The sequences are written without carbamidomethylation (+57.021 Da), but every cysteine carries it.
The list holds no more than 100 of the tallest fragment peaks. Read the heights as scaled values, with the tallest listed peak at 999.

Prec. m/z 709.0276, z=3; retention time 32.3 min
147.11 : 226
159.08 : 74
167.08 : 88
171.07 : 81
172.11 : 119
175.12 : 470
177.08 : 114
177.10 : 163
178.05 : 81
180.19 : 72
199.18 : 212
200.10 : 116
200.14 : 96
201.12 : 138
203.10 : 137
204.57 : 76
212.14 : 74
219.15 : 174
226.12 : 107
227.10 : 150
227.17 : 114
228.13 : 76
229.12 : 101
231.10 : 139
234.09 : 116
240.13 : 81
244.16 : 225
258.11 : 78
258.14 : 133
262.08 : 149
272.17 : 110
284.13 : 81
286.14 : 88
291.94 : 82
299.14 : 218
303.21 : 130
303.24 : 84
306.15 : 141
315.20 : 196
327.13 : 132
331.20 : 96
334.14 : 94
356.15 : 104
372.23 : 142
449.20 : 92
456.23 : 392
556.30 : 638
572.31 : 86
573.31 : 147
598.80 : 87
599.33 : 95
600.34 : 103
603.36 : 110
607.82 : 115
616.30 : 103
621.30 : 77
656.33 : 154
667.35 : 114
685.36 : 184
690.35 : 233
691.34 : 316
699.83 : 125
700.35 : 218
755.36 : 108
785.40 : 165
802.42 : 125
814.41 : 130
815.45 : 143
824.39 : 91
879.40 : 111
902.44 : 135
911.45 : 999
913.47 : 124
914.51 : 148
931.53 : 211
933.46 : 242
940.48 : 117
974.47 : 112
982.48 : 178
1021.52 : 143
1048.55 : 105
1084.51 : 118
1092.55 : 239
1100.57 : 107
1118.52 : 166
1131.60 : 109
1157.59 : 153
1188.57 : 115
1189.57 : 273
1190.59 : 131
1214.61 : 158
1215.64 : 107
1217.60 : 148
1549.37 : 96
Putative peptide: KLELDGEKETAPEEPGSPAK, probability 90%
Modifications: none
Chemical formula: C91H149N23O35
Explained intensity: 31%
Backbone bonds with an ion: 9 of 19
Protein match: Beta-adducin (ADD2, P35612)
Location: 576-595
Organism: Homo sapiens
Marked peaks:
y1	147.11
y3	315.20
y6	556.30
y7	685.36
y8	814.41
y9	911.45
y9²⁺	456.23
y10	982.48
b5	599.33
b7	785.40
b10²⁺	572.31
b11	1214.61
b11²⁺	607.82
b12²⁺	656.33
y2-NH3	201.12
y7-H2O	667.35
y15-NH3²⁺	755.36
y18-H2O²⁺	933.46
LDG internal	286.14
PEE internal	356.15

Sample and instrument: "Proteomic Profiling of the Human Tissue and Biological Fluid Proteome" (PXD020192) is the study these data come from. Sample source (organism): Homo sapiens. Conditions of this sample: material: frontal cortex; clinical group: normal. For digestion, trypsin was used. MS2 spectra: HCD, acquired on Q Exactive HF.